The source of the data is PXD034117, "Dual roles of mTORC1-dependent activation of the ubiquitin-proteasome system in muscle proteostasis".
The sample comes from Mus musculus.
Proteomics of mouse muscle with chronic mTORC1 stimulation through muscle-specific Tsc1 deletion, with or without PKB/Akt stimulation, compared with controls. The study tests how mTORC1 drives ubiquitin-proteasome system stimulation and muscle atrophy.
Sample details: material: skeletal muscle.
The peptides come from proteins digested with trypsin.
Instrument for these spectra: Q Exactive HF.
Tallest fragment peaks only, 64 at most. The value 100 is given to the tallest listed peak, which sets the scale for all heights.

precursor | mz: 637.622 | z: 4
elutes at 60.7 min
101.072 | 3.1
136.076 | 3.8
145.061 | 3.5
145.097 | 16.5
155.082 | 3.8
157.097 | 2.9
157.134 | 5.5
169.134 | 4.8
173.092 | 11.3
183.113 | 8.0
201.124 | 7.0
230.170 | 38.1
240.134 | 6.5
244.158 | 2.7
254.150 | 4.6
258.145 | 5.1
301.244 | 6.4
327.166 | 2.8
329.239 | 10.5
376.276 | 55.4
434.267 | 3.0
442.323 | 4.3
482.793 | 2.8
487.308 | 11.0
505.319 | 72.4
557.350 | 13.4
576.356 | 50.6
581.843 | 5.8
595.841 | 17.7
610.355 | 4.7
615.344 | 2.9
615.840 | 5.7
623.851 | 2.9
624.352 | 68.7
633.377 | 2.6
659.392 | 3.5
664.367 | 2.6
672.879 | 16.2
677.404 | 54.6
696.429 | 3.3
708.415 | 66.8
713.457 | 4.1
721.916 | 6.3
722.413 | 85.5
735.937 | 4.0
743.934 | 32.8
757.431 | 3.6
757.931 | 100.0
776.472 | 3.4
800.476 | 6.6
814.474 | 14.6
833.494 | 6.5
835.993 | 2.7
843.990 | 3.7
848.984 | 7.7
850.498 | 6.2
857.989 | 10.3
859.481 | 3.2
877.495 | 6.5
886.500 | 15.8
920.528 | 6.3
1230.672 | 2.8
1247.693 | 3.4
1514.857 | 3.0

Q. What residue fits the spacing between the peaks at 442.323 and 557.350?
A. Gap 115.027: aspartate (D), residue mass 115.027.

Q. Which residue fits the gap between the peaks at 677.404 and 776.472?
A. The two peaks differ by 99.068; this matches valine (V), residue mass 99.068.

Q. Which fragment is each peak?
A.
* 145.061 = internal SG
* 145.097 = internal TA-28
* 155.082 = internal PG
* 157.097 = internal GV
* 173.092 = internal TA
* 183.113 = internal IS-18
* 201.124 = internal IS
* 230.170 = whole tag
* 240.134 = internal ISG-18
* 244.158 = y2-18^2+
* 254.150 = internal GPV
* 258.145 = internal ISG
* 301.244 = a1
* 329.239 = b1
* 376.276 = y1
* 434.267 = b6^2+
* 442.323 = b2
* 482.793 = b7^2+
* 487.308 = y2-18
* 505.319 = y2
* 557.350 = b3
* 576.356 = y3
* 595.841 = b9^2+
* 615.344 = b10-18^2+
* 615.840 = b10-17^2+
* 624.352 = b10^2+
* 659.392 = y4-18
* 672.879 = b11^2+
* 677.404 = y4
* 696.429 = b4-17
* 713.457 = b4
* 722.413 = b12^2+
* 757.931 = b13^2+
* 776.472 = y5
* 814.474 = b14^2+
* 833.494 = y6
* 848.984 = b15-18^2+
* 850.498 = b6-17
* 857.989 = b15^2+
* 877.495 = b16-18^2+
* 886.500 = b16^2+
* 920.528 = y7
* 1230.672 = b10-17
* 1247.693 = b10
* 1514.857 = b13

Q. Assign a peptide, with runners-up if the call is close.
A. (tmt)-VLDRPGPPEGPVAISGVTAEK(tmt)
Confidence: 0.99